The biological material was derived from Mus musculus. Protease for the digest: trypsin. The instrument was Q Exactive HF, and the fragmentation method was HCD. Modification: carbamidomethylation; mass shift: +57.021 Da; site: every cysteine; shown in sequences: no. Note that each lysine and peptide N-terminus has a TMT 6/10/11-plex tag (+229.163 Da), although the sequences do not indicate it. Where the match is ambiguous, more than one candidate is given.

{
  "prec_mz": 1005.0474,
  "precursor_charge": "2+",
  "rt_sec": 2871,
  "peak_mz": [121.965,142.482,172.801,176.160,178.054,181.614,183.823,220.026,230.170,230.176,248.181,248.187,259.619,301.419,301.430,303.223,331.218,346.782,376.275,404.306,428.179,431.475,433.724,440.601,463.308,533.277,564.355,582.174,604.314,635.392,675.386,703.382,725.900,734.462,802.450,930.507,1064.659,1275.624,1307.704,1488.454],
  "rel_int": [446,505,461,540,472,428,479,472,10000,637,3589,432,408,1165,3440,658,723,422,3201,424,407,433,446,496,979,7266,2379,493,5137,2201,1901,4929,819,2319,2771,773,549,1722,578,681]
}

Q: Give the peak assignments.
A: whole tag 230.170; a(1) 303.223; b(1) 331.218; y(1) 376.275; y(2) 463.308; b(3) 533.277; y(3) 564.355; b(4) 604.314; y(4) 635.392; a(5) 675.386; b(5) 703.382; y(5) 734.462; b(6) 802.450; b(7) 930.507; b(10) 1275.624

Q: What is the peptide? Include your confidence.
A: TSDAVVQTEDVATSK
Certainty: near certain

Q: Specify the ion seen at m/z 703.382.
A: What appears at m/z 703.382 is b(5), namely the first 5 residues (TSDAV), charge 1+.